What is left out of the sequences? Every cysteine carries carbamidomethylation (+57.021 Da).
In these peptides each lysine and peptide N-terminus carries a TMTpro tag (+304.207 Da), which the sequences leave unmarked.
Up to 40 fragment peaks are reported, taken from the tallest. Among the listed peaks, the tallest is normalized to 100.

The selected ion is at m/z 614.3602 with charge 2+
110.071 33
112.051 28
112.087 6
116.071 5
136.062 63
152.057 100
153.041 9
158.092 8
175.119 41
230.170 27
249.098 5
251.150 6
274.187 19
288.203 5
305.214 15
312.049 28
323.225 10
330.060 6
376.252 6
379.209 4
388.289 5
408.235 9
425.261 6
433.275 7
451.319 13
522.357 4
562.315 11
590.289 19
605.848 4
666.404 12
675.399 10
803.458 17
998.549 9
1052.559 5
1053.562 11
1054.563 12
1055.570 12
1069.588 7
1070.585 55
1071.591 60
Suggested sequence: QEIQHLR - 50%; else QELQHIR - 50%
I/L variants: identical fragment masses.
Precursor neutral mass: 1226.706 Da
Ions assigned (best match): 110.071 Imm-H, 112.087 Imm-R-NH3, 158.092 y1-NH3, 175.119 y1, 288.203 y2, 305.214 cleaved tag, 379.209 internal IQH, 408.235 y3-NH3, 425.261 y3, 433.275 b1, 562.315 b2, 605.848 p-NH3^2+, 666.404 y5, 675.399 b3, 803.458 b4

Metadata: Origin (species): Homo sapiens. Cardiomyocytes were lysed in SDS, reduced, alkylated, digested with trypsin, labelled with TMTpro, pooled and split into 20 high-pH fractions. FFPE heart tissue was digested label-free. Both were run on nanoLC C18 with Orbitrap Exploris 480 DDA. Cleaved with trypsin. The measurements used Orbitrap Exploris 480 as the mass spectrometer and HCD for fragmentation.